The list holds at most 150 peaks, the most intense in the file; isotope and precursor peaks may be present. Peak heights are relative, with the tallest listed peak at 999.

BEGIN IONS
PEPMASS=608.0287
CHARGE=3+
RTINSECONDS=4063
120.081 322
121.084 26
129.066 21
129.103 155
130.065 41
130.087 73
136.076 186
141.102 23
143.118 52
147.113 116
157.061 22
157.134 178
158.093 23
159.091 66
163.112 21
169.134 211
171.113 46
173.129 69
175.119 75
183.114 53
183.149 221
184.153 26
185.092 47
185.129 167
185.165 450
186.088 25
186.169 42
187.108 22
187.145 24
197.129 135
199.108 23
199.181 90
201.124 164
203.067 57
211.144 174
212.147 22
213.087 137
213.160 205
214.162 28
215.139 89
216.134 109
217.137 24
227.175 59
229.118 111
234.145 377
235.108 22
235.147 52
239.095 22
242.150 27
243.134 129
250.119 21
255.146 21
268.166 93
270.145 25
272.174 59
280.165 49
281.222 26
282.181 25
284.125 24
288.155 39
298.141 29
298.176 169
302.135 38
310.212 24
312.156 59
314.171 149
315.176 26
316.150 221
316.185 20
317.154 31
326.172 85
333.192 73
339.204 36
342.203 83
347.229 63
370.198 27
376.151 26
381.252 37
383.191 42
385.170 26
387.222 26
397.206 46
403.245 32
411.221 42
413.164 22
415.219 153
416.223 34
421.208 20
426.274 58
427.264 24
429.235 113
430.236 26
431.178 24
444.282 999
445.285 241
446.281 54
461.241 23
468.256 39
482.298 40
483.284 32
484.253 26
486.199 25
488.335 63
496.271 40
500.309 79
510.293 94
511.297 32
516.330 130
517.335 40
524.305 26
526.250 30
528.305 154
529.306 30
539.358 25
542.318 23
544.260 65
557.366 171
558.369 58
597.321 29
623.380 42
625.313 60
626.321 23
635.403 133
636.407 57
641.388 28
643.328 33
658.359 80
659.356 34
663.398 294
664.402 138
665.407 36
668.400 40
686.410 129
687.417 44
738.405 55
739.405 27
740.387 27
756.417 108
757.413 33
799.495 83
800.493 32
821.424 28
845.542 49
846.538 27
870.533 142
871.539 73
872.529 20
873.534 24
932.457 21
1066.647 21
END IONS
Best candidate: LVSDIIDPVALEIPLSK
Assignment confidence: 0.99
Could also be: none close
PTMs: none; Molecular formula: C84H144N18O26; Theoretical neutral mass: 1821.0499 Da; Precursor error: +7.9 ppm; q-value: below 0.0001; Source protein: Telomere-associated protein RIF1 (RIF1, Q5UIP0); Measured neutral mass: 1821.064 Da; Residues whose order the peaks leave open: L1-V2, S3-D4, P8-V9
Ion assignments: 147.113 -> y1, 234.145 -> y2, 347.229 -> y3, 444.282 -> y4, 557.366 -> y5, 686.410 -> y6, 799.495 -> y7, 870.533 -> y8, 1066.647 -> y10, 213.160 -> b2, 415.219 -> b4, 528.305 -> b5, 641.388 -> b6, 756.417 -> b7, 129.103 -> y1-18, 130.087 -> y1-17, 216.134 -> y2-18, 426.274 -> y4-18, 539.358 -> y5-18, 668.400 -> y6-18, 282.181 -> b3-18, 397.206 -> b4-18, 510.293 -> b5-18, 623.380 -> b6-18, 738.405 -> b7-18, 185.165 -> a2, 387.222 -> a4, 500.309 -> a5, 268.166 -> internal PVA, 280.165 -> internal PLS-18, 284.125 -> internal VSD-18, 298.141 -> internal SDI-18, 298.176 -> internal PLS, 302.135 -> internal VSD, 312.156 -> internal DPV, 314.171 -> internal ALE, 316.150 -> internal SDI, 326.172 -> internal IDP, 342.203 -> internal DII, 381.252 -> internal PVAL, 383.191 -> internal DPVA, 429.235 -> internal SDII, 186.169 -> a2 M+1, 214.162 -> b2 M+1, 217.137 -> y2-18 M+1, 235.147 -> y2 M+1, 315.176 -> internal ALE M+1, 317.154 -> internal SDI M+1, 416.223 -> b4 M+1, 430.236 -> internal SDII M+1, 445.285 -> y4 M+1, 511.297 -> b5-18 M+1, 529.306 -> b5 M+1, 558.369 -> y5 M+1, 687.417 -> y6 M+1, 739.405 -> b7-18 M+1, 800.493 -> y7 M+1, 871.539 -> y8 M+1

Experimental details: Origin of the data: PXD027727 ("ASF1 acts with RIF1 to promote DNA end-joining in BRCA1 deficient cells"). The sample was sourced from Homo sapiens. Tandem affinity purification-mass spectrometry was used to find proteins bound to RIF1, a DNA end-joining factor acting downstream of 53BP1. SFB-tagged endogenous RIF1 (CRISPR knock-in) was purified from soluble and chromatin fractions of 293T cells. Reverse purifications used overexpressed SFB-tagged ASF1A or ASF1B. Conditions of this sample: strain: HEK293T; material: cells; genotype: overexpression of SFB-tagged ASF1A; treatment: bait: SFB-ASF1A; extract: tandem affinity purification. The protease used was trypsin. Acquisition details: instrument Q Exactive HF, fragmentation HCD.